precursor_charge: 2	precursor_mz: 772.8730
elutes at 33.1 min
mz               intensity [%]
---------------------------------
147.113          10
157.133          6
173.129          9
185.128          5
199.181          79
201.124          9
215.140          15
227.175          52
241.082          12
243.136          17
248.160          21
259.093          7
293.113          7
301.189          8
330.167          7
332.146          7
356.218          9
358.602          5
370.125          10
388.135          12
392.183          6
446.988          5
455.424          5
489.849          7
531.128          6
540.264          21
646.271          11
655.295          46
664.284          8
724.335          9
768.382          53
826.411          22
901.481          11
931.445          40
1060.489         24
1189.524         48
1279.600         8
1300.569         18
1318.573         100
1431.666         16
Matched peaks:
147.113 y1
199.181 a2
215.140 internal LE-CO
227.175 b2
241.082 internal EE-H2O
243.136 internal LE
248.160 y2
259.093 internal EE
293.113 internal EY
356.218 b3
370.125 internal EEE-H2O
388.135 internal EEE
392.183 internal YID
540.264 y4
655.295 y5
768.382 y6
931.445 y7
1060.489 y8
1189.524 y9
1300.569 y10-H2O
1318.573 y10
1431.666 y11
Putative peptide: ILEEEYIDYETK
Estimated confidence: 99%
Elemental formula: C70H105N13O26; Explained intensity: 81%; Order not shown by the fragments: Y9-E10

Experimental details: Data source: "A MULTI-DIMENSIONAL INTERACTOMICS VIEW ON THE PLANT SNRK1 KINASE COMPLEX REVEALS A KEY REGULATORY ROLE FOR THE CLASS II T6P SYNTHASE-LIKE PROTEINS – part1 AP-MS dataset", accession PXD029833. Sampled organism(s): Arabidopsis thaliana. The sample was digested using trypsin.